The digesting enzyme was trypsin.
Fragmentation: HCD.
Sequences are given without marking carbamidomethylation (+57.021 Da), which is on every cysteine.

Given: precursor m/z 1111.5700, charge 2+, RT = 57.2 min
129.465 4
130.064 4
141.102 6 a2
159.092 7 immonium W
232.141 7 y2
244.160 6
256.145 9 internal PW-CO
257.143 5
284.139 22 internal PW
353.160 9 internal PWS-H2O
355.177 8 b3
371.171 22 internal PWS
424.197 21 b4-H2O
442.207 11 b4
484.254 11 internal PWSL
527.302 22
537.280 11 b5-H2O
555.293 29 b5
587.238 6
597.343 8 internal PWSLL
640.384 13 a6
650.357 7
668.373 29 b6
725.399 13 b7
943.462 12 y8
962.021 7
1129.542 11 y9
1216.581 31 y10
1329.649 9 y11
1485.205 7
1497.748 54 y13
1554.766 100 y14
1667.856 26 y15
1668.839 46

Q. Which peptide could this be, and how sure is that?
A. APWSLLGPALSWQFSSYVGR
Est. probability: 0.99

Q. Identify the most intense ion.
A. Peak at m/z 1554.766, assigned y14: the last 14 residues (GPALSWQFSSYVGR), charge 1+.

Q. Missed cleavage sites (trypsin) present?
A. No.